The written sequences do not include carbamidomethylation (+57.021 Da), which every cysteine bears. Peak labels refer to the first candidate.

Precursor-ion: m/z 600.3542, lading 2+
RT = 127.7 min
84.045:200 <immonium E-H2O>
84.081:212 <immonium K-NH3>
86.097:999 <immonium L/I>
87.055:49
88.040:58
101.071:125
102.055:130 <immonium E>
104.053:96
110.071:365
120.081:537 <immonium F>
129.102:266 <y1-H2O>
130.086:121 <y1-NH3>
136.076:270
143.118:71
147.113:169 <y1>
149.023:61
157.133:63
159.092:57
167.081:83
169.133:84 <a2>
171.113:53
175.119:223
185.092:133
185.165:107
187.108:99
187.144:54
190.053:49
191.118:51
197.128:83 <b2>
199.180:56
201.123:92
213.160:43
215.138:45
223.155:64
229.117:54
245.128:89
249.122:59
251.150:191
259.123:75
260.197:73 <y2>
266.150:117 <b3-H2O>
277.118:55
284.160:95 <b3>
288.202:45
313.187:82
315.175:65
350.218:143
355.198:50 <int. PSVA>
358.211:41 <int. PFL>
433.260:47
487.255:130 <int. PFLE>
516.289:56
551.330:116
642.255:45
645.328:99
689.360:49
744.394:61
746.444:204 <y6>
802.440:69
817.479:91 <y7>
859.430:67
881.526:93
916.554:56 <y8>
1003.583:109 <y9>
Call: VPSVAPFLEIK
Probability correct: 0.99
Modified residues: none | Molecular formula: C58H94N12O15 | Precursor error: -1.9 ppm | Cleavages seen: 6 of 10
Further peaks fit a co-eluting peptide: LHVIYVDVDVENNLR [z=3] - y1 (175.119), b2 (251.150), y2 (288.202), b3 (350.218), y4 (516.289), y5 (645.328), y7 (859.430)

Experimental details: The sample was prepared from Schistosoma mansoni. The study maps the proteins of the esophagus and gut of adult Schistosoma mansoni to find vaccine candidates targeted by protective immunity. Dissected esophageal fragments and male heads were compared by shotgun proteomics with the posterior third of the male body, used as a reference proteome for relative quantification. Recorded for this sample: material: male posterior third (back end); time: adult, 45 days after mouse infection; sex: male. Protein cleavage by trypsin.